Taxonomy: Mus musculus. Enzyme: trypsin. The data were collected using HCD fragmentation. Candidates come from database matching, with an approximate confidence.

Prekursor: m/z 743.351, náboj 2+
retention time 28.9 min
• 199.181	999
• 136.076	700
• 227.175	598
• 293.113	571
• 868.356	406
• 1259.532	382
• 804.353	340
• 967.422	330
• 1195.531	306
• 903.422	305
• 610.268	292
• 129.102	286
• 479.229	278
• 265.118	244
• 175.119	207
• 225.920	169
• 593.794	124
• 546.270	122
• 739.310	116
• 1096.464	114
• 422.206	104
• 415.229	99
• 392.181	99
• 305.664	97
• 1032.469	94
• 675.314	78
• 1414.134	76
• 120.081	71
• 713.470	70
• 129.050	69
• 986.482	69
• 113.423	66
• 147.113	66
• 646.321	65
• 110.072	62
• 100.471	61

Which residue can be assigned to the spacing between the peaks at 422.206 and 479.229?
A residue mass of 57.021, that of glycine (G), matches the observed gap of 57.023.

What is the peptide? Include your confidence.
LIYEVEEMGGM[Oxidation]AK
Chance of being right: 0.99

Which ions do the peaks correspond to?
- y1-H2O, 129.102
- imm. Y, 136.076
- y1, 147.113
- a2, 199.181
- b2, 227.175
- int. YE-CO, 265.118
- int. YE, 293.113
- int. YEV, 392.181
- y5-CH4SO, 415.229
- y4, 422.206
- y5, 479.229
- y6-CH4SO, 546.270
- y6, 610.268
- y7-CH4SO, 675.314
- y7, 739.310
- y8-CH4SO, 804.353
- y8, 868.356
- y9-CH4SO, 903.422
- y9, 967.422
- y10-CH4SO, 1032.469
- y10, 1096.464
- y11-CH4SO, 1195.531
- y11, 1259.532

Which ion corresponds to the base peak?
The peak at m/z 199.181 belongs to a2, i.e. the first 2 residues (LI), charge 1+, minus CO.

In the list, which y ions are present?
y1, y4, y5, y6, y7, y8, y9, y10 and y11.